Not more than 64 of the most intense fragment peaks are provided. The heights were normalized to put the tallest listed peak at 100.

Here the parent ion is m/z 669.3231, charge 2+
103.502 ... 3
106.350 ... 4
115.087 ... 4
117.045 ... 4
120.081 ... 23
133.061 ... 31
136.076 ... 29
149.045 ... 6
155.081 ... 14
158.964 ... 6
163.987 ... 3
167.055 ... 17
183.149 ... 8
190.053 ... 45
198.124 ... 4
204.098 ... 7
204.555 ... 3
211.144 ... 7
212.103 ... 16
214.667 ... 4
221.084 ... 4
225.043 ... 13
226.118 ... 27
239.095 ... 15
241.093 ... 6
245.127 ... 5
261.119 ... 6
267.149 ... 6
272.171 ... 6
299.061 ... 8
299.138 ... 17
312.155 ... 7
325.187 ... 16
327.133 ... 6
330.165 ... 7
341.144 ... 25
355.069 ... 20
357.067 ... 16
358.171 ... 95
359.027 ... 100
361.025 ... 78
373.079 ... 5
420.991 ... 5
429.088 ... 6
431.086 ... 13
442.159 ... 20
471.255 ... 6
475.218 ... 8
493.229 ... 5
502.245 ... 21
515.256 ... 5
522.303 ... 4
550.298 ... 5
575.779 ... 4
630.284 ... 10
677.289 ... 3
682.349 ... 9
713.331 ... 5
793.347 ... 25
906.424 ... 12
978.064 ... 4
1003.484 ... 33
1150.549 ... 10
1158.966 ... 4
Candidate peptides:
- YYDLTPNLPGAN 0.99
Formula: C61H88N14O20 | Precursor error: +1.3 ppm | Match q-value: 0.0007 | Neutral mass: 1336.632 Da | Peptide ends: one end was not made by the enzyme | Residues the ladder does not order: L4-T5, P6-N7
Peak identities: [(133.061, "y1"), (204.098, "y2"), (261.119, "y3"), (358.171, "y4"), (471.255, "y5"), (682.349, "y7"), (327.133, "b2"), (442.159, "b3"), (341.144, "y4-NH3"), (299.138, "a2"), (226.118, "int(PGA)"), (312.155, "int(DLT-H2O)"), (325.187, "int(PNL)"), (330.165, "int(DLT)"), (493.229, "int(YDLT)"), (550.298, "int(PNLPGA)"), (136.076, "imm. Y")]

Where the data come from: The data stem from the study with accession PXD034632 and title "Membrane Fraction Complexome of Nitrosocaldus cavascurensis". Sample origin: Candidatus Nitrosocaldus cavascurensis. Sample details: material: cell membrane fraction; medium: freshwater medium with 1 mM ammonium chloride and 1 mM pyruvate; setting: bioreactor batch culture at 68 °C, pH 7.0; extract: n-dodecyl-beta-D-maltoside solubilized membrane proteins, blue-native PAGE gel bands. For digestion, trypsin was used. Acquired on Q Exactive HF. Peaks come from MaxQuant's processed lists, in which most multiply charged fragments are given as 1+.